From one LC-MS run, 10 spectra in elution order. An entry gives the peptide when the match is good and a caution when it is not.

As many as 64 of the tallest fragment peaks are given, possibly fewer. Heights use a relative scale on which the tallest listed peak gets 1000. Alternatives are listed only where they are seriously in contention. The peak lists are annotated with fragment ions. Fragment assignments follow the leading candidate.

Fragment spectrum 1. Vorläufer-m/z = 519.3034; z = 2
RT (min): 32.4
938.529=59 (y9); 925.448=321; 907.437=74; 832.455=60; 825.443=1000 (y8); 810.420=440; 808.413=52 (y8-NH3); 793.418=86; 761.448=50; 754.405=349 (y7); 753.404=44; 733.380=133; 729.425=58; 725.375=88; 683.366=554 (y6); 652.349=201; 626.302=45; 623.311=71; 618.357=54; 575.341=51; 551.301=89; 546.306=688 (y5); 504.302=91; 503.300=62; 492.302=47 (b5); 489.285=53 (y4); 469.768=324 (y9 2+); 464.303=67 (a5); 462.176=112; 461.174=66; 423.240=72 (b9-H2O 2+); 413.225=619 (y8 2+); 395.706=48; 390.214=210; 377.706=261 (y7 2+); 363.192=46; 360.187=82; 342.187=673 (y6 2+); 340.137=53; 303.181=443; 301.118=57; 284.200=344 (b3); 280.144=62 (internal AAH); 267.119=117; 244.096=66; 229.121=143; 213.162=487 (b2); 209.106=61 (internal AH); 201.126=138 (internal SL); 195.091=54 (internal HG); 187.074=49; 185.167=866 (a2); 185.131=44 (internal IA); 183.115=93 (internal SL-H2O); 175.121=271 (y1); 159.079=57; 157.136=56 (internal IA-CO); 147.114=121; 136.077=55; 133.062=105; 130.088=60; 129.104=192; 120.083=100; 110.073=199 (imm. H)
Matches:
1) VIAAHGNSLR [very strong, 99%]
Calculated mass: 1036.5778 Da
Precursor error: +13.9 ppm

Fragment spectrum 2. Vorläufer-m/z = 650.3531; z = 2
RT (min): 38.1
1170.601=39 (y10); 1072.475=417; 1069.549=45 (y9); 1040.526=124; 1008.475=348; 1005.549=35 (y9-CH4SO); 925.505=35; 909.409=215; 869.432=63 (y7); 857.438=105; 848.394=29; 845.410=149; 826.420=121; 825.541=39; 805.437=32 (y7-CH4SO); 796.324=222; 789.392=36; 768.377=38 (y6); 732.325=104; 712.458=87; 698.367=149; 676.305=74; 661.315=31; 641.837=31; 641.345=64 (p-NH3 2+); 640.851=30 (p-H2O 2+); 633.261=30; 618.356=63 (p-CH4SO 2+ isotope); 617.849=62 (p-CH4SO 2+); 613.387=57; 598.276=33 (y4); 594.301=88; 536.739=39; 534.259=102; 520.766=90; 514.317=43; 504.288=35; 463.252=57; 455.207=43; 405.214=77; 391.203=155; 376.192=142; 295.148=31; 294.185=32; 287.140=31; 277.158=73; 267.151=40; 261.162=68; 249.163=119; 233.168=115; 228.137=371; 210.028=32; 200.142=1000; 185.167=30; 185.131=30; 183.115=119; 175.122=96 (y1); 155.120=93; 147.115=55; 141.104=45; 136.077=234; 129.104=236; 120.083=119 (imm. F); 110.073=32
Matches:
1) KTTVTGIEM[Oxidation]FR as its M+1 isotope [strong, 85%]
Calculated mass: 1297.6700 Da

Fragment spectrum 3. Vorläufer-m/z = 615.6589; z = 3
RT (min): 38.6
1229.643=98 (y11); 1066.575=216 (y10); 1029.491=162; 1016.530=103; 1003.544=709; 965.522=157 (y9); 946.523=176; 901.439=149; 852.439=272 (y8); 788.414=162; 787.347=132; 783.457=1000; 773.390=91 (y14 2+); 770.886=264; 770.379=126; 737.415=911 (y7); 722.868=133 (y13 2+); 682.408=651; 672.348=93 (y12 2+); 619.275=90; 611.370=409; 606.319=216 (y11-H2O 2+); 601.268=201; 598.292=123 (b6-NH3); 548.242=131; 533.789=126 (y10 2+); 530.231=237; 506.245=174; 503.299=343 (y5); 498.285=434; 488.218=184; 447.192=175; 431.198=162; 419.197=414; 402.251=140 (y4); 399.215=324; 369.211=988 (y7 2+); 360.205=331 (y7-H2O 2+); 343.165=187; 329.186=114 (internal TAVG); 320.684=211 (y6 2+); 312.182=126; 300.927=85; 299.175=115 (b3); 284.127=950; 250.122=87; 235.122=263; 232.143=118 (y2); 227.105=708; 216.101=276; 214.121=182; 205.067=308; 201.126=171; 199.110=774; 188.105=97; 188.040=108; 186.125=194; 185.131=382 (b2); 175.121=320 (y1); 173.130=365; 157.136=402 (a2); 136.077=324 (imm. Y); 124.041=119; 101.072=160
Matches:
1) IANTTNYTIDPHTAVGR as its M+1 isotope [very strong, 99%]
Calculated mass: 1842.9224 Da
Protein's organism: Leuconostoc gelidum

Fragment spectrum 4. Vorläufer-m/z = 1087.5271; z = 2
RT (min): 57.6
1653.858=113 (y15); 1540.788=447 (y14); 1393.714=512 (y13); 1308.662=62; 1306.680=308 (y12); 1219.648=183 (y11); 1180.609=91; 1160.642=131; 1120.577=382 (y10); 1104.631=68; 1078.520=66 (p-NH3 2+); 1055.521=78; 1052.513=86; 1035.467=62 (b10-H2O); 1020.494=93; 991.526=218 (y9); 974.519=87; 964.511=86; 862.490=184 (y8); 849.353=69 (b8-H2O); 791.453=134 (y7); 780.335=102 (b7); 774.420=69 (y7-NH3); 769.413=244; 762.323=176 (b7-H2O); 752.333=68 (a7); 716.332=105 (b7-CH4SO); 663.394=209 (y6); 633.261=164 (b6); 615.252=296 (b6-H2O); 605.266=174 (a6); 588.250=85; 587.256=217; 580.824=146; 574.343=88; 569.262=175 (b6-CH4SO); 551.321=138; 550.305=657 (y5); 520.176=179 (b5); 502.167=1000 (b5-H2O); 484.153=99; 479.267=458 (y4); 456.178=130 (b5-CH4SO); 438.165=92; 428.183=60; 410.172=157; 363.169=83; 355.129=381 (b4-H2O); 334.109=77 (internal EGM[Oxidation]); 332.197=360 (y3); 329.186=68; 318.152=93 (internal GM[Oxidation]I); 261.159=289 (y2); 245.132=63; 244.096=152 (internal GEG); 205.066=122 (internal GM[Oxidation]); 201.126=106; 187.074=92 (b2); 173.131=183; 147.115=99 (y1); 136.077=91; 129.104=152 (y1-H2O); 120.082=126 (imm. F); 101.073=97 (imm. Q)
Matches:
1) EGEGM[Oxidation]IFSSVEEAQIAFANK as its M+1 isotope [very strong, 99%]
Calculated mass: 2172.0045 Da

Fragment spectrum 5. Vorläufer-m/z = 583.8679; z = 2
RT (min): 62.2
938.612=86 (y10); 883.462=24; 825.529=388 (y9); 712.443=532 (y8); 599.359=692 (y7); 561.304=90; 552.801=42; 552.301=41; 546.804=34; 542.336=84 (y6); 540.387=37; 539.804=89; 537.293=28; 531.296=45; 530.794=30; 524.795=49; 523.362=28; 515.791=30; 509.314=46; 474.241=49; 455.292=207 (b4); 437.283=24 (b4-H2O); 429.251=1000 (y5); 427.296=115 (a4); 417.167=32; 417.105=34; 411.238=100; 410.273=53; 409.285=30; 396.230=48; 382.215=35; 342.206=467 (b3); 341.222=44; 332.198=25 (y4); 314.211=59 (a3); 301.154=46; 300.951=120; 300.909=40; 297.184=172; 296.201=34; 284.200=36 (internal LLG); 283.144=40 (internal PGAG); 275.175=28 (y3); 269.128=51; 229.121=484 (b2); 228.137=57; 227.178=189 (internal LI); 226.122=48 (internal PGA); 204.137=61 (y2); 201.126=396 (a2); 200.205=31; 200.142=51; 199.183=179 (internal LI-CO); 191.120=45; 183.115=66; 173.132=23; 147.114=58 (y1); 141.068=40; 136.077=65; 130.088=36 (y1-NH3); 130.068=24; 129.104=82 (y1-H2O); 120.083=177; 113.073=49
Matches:
1) N[Deamidated]LILLGLPGAGK [very strong, 98%]
Calculated mass: 1165.7071 Da
Precursor error: +12.1 ppm

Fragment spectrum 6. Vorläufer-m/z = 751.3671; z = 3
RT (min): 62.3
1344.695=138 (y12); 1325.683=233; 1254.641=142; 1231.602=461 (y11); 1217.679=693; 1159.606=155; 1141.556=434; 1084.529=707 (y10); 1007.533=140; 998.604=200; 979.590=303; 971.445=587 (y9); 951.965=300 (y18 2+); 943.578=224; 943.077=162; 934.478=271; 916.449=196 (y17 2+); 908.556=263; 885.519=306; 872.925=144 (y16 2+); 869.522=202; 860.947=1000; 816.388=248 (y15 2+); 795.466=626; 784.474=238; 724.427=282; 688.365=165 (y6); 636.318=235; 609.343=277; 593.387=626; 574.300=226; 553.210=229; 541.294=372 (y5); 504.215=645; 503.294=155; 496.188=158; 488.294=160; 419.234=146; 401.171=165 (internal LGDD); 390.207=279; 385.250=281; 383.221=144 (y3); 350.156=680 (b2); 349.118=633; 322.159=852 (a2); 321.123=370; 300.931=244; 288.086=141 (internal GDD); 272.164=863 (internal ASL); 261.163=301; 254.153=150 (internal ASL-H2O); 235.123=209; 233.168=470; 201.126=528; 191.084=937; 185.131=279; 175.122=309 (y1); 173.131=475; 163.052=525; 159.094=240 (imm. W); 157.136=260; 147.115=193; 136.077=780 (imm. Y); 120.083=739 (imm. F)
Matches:
1) YWASLGDDLFIN[Ammonia-loss]DAFGTAHR [weak, 40%]

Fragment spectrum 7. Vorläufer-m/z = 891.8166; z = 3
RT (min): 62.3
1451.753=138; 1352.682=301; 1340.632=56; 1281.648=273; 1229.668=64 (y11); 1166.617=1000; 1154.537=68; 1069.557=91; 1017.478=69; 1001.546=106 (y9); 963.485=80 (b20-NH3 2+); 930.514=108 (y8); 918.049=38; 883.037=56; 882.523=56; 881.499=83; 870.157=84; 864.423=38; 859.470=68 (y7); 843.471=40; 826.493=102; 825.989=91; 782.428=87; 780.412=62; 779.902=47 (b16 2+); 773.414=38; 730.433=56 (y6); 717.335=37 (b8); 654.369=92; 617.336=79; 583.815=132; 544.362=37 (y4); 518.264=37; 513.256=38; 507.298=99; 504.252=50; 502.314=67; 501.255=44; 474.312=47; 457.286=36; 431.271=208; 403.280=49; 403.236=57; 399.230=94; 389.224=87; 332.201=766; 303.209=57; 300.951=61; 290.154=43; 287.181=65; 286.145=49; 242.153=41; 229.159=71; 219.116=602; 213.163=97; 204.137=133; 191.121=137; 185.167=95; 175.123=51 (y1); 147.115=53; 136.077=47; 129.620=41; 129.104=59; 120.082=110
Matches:
1) AGM[Oxidation]GAEAIKDLLASVDLAAEADQLKR as its M+1 isotope [strong, 90%]
Calculated mass: 2671.3851 Da

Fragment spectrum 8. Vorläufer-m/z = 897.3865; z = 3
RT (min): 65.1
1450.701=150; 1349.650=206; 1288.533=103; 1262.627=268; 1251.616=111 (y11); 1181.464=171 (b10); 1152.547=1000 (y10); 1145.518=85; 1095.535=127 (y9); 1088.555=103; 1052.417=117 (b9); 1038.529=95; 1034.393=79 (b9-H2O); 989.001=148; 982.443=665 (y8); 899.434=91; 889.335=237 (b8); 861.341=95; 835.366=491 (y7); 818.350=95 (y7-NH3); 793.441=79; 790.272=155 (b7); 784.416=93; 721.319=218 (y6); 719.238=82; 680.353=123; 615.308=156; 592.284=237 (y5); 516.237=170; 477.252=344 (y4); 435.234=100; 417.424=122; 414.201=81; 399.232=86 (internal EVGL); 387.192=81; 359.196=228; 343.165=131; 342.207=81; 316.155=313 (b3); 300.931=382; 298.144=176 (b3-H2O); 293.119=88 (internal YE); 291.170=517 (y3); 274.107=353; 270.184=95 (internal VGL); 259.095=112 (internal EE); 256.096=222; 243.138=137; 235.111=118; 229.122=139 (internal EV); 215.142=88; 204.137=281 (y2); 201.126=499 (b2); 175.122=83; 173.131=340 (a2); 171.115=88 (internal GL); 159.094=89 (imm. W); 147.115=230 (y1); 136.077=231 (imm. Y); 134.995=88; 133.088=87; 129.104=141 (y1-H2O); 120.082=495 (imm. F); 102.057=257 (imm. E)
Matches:
1) ISDFGMDVYEEEVGLFNEDWSGK, carrying an aluminium ion in place of three protons (+23.958 Da) at an undetermined site [strong, 90%]

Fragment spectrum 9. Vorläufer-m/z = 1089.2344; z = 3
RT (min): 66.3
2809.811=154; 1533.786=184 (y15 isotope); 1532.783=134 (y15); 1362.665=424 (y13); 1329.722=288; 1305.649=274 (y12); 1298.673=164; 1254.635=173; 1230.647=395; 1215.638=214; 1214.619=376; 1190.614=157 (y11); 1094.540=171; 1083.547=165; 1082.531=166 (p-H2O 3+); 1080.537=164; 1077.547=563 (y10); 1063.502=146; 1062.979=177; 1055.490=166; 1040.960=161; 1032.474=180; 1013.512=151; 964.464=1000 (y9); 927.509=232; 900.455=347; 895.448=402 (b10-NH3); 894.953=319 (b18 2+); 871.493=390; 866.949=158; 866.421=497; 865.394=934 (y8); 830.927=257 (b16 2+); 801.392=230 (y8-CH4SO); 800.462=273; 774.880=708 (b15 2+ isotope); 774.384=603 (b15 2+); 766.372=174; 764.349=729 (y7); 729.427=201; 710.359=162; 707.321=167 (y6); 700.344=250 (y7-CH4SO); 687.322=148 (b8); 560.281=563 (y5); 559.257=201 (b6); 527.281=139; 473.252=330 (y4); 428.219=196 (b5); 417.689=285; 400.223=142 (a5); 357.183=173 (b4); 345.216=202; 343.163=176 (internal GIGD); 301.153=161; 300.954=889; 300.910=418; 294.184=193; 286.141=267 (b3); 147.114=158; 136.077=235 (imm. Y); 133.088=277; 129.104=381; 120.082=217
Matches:
1) DLGAAMGAKPETLYELAGIGDLIVTGM[Oxidation]SPNSR as its M+2 isotope [very strong, 99%]
Calculated mass: 3262.6214 Da

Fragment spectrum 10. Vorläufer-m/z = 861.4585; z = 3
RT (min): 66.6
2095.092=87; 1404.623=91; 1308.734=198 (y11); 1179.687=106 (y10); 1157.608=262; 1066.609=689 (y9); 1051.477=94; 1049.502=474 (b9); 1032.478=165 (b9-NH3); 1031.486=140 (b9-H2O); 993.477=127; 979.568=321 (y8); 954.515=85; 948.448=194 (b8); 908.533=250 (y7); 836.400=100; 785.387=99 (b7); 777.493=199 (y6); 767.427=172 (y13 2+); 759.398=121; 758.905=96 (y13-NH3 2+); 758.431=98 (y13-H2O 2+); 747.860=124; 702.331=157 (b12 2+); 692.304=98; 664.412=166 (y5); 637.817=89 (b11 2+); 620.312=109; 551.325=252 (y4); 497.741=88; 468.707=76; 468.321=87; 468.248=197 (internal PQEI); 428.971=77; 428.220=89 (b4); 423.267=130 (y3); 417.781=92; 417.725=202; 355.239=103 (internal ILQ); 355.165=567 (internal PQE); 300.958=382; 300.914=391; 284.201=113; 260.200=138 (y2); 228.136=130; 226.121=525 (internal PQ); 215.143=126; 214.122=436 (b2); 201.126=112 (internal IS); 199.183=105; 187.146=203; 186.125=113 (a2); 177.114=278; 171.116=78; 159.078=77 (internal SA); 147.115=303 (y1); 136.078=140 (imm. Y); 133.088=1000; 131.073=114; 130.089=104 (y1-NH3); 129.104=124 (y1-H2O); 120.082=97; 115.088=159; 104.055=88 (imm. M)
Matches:
1) VNVDGK[Carbamidomethyl]DYTPQEISAMILQYIK [weak, 50%]
2) VNVDGKD[Carbamidomethyl]YTPQEISAMILQYIK [very weak, 20%]
Positional isomers that this scan does not fully resolve.

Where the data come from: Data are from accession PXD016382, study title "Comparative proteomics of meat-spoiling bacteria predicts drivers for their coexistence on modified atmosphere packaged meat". Recorded for this sample: material: bacterial cells; medium: meat simulation medium; time: exponential growth phase. The protein sample was treated with trypsin for digestion. Instrument and fragmentation method: Q Exactive HF-X, HCD.